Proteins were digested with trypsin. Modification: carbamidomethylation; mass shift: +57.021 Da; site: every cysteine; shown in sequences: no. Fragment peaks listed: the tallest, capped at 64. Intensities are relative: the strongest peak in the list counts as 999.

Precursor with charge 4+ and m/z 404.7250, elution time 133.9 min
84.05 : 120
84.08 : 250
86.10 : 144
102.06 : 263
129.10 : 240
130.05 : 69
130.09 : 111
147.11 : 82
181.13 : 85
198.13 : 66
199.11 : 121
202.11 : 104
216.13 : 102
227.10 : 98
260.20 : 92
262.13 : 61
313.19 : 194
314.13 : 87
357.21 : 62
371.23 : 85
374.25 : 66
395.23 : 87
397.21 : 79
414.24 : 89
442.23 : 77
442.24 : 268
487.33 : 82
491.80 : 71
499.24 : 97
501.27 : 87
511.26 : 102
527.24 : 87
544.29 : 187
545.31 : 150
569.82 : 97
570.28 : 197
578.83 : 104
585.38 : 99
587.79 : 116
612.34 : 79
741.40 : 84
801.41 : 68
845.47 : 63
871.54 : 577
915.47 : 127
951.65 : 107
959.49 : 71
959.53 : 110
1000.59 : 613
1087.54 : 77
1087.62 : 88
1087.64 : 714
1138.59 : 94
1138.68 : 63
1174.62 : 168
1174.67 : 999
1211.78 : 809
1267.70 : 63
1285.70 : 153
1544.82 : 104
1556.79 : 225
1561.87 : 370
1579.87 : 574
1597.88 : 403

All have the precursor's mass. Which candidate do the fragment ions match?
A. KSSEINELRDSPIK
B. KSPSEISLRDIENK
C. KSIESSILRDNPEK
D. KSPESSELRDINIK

Candidate D.

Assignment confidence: 0.99
Peak identities:
y1: 147.11
y2: 260.20
y3: 374.25
y4: 487.33
y7: 871.54
y8: 1000.59
y9: 1087.62
y9 2+: 544.29
y10: 1174.62
b2: 216.13
b3: 313.19
b4: 442.23
y1-H2O: 129.10
y1-NH3: 130.09
y3-NH3: 357.21
y6-NH3: 741.40
y6-NH3 2+: 371.23
y8-H2O 2+: 491.80
y10-H2O 2+: 578.83
y11-H2O: 1285.70
b2-H2O: 198.13
b2-NH3: 199.11
b5-H2O: 511.26
b9-NH3 2+: 499.24
a4: 414.24
internal SPE: 314.13
E-H2O immonium: 84.05
K-NH3 immonium: 84.08
L/I immonium: 86.10
E immonium: 102.06